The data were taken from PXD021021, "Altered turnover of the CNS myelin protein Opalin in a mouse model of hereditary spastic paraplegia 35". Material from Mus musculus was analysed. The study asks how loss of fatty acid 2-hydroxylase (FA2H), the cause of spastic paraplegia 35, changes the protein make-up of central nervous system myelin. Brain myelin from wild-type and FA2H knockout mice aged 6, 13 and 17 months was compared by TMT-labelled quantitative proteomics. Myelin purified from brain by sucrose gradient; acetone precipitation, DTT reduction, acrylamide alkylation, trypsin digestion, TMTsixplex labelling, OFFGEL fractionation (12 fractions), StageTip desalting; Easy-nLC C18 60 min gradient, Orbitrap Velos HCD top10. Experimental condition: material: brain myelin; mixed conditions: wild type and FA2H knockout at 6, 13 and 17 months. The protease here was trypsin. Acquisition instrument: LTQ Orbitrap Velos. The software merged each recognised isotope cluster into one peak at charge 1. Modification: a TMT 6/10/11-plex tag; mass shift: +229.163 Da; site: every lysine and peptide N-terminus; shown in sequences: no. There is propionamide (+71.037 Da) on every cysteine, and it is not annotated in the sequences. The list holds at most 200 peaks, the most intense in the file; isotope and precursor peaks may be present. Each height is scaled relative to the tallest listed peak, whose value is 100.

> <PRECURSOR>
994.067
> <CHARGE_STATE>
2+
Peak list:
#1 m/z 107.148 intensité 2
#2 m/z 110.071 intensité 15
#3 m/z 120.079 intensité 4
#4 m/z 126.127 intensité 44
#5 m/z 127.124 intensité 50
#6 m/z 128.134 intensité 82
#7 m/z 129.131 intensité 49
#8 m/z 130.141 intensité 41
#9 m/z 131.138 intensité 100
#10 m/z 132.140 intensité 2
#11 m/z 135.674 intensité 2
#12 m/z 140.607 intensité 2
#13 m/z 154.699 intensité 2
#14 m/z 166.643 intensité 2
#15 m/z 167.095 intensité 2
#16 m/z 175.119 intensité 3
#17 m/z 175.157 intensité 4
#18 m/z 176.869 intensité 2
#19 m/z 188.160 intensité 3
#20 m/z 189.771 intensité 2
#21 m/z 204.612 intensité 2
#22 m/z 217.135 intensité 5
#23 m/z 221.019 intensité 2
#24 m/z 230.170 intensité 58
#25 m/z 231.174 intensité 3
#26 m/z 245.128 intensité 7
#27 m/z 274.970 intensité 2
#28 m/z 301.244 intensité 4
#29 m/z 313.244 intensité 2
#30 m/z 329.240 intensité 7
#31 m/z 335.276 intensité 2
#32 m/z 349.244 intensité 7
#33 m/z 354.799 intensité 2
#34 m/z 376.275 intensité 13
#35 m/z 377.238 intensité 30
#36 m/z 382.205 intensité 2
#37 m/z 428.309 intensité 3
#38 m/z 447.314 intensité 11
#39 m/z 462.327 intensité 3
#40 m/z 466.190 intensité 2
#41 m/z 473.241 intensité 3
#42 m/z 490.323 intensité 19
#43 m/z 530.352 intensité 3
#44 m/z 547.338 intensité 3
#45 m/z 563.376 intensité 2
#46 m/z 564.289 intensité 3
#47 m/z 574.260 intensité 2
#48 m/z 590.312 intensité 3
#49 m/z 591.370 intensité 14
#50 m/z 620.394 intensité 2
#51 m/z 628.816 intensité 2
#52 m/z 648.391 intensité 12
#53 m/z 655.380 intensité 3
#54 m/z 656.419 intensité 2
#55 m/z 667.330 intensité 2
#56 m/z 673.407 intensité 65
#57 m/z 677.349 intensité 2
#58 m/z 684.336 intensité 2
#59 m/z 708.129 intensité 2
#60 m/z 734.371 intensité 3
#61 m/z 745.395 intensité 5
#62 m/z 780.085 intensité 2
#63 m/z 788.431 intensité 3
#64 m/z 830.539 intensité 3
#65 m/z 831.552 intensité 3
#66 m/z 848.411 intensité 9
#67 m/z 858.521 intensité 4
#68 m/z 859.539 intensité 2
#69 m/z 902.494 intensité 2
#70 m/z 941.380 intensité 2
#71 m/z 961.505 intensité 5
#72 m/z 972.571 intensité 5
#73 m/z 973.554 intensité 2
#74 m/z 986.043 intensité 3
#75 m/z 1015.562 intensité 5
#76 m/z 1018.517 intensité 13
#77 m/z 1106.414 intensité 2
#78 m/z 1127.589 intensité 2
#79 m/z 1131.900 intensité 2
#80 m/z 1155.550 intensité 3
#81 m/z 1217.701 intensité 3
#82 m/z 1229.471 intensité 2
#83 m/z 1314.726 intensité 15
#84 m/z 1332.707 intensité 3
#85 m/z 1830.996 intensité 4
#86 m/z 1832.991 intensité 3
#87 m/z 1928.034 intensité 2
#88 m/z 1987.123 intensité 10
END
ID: FLTGPLNLNDPEAK
Probability correct: 99%
Chemical formula: C85[13C]8H149N19[15N]2O26; Monoisotopic mass: 1986.1192 Da; Cleavages seen: 10 of 13; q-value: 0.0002; From protein: Vacuolar fusion protein CCZ1 homolog (Ccz1, Q8C1Y8); Position in protein: 280-293; Species: Mus musculus
Peak identities:
- y1+, 376.275
- y2+, 447.314
- y4+, 673.407
- y5+, 788.431
- y7+, 1015.562
- b1+, 377.238
- b2+, 490.323
- b3+, 591.370
- b4+, 648.391
- b6+, 858.521
- b7+, 972.571
- b10+, 1314.726
- a1+, 349.244
- a2+, 462.327
- a3+, 563.376
- a4+, 620.394
- precursor+, 1987.123
- int. GPLN, 382.205
- F immonium, 120.079
- whole tag, 230.170
- reporter, 126.127
- reporter, 127.124
- reporter, 128.134
- reporter, 129.131
- reporter, 130.141
- reporter, 131.138
- reporter isotope, 132.140
- whole tag isotope, 231.174